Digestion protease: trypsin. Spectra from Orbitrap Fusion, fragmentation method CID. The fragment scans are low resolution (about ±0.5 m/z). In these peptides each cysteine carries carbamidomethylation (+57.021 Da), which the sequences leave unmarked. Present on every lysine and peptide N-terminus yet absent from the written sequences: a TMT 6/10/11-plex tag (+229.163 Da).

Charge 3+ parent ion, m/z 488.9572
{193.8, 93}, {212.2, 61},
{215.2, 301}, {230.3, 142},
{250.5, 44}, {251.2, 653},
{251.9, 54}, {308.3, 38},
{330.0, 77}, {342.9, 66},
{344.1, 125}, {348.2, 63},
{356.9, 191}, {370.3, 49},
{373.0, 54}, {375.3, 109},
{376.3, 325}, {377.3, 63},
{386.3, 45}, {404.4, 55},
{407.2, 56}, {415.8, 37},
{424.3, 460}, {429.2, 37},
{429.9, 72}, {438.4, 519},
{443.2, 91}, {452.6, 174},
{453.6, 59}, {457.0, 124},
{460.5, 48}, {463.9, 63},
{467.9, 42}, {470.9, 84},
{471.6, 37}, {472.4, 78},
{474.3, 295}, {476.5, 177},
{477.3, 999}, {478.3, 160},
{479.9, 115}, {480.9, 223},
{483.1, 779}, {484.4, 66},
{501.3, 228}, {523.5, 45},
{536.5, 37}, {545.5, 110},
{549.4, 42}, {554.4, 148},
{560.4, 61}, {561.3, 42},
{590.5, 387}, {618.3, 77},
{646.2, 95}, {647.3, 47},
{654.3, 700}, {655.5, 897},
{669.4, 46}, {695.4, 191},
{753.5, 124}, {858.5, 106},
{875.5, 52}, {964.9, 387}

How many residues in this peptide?
Residues: 8.

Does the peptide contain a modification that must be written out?
No modifications to list.

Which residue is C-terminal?
Lysine, i.e. K.

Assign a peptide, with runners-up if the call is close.
RDPNYITK [0.99]

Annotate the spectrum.
193.8 (b1^2), 251.2 (b2^2), 356.9 (b4^2), 376.3 (y1), 386.3 (b1), 438.4 (b5^2), 477.3 (y2), 478.3 (y2 iso1), 484.4 (b2-NH3), 501.3 (b2), 545.5 (b7^2), 590.5 (y3), 695.4 (b4-NH3), 753.5 (y4), 858.5 (b5-NH3), 875.5 (b5)